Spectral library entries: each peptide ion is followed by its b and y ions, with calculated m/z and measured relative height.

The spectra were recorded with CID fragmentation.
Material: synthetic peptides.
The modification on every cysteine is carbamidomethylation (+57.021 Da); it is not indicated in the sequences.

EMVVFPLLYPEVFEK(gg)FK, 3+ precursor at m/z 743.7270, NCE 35
261.09 | 2% [b2]
360.16 | 1% [b3]
459.23 | 1% [b4]
569.30 | 3% [y8++]
650.83 | 2% [y9++]
707.37 | 1% [y10++]
812.43 | 96% [y5]
885.98 | 100% [y13++]
935.51 | 38% [y14++]
985.05 | 18% [y15++]
1137.59 | 2% [y8]

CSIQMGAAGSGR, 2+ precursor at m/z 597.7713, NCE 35
175.12 | 4% [y1]
232.14 | 6% [y2]
248.07 | 10% [b2]
319.17 | 8% [y3]
361.15 | 26% [b3]
376.19 | 34% [y4]
447.23 | 40% [y5]
474.24 | 14% [y10++]
489.21 | 26% [b4]
517.76 | 18% [y11++]
518.27 | 28% [y6]
575.29 | 100% [y7]
620.25 | 20% [b5]
677.27 | 10% [b6]
706.33 | 62% [y8]
748.31 | 14% [b7]
819.35 | 12% [b8]
834.39 | 68% [y9]
876.37 | 4% [b9]
947.47 | 22% [y10]
963.40 | 8% [b10]
1020.42 | 4% [b11]

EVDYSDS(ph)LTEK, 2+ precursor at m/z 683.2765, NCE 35
229.12 | 4% [b2]
276.16 | 8% [y2]
344.15 | 7% [b3]
377.20 | 24% [y3]
386.66 | 3% [y6++]
430.18 | 2% [y7++]
490.29 | 7% [y4]
507.21 | 6% [b4]
511.71 | 21% [y8++]
569.22 | 29% [y9++]
594.24 | 6% [b5]
657.29 | 18% [y5]
709.27 | 3% [b6]
772.31 | 22% [y6]
859.34 | 100% [y7]
876.27 | 1% [b7]
989.35 | 1% [b8]
1022.41 | 16% [y8]
1090.40 | 2% [b9]
1137.43 | 26% [y9]
1219.44 | 3% [b10]
1236.50 | 1% [y10]

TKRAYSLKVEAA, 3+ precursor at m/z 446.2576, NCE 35
161.09 | 10% [y2]
229.15 | 6% [b4++]
230.15 | 3% [b2]
290.13 | 1% [y3]
310.68 | 17% [b5++]
315.69 | 3% [y6++]
354.20 | 13% [b6++]
359.21 | 3% [y7++]
386.25 | 7% [b3]
389.20 | 6% [y4]
410.74 | 66% [b7++]
440.74 | 24% [y8++]
457.29 | 3% [b4]
474.78 | 17% [b8++]
476.26 | 1% [y9++]
517.30 | 18% [y5]
524.32 | 28% [b9++]
554.31 | 46% [y10++]
588.84 | 48% [b10++]
618.36 | 15% [y11++]
620.35 | 10% [b5]
624.36 | 100% [b11++]
630.38 | 14% [y6]
707.38 | 3% [b6]
717.41 | 14% [y7]
820.47 | 11% [b7]
948.56 | 3% [b8]

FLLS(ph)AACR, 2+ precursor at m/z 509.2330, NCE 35
175.12 | 17% [y1]
239.12 | 2% [y4++]
261.16 | 86% [b2]
322.61 | 3% [y5++]
335.15 | 22% [y2]
374.24 | 25% [b3]
379.16 | 55% [y6++]
406.19 | 92% [y3]
435.70 | 19% [y7++]
477.22 | 45% [y4]
541.24 | 2% [b4]
612.28 | 10% [b5]
644.22 | 50% [y5]
683.32 | 3% [b6]
757.31 | 100% [y6]
843.35 | 5% [b7]
870.39 | 12% [y7]

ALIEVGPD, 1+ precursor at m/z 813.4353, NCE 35
231.10 | 7% [y2]
288.12 | 8% [y3]
298.21 | 5% [b3]
387.19 | 30% [y4]
427.26 | 18% [b4]
516.23 | 21% [y5]
526.32 | 86% [b5]
583.34 | 100% [b6]
629.31 | 8% [y6]
680.40 | 2% [b7]
742.40 | 2% [y7]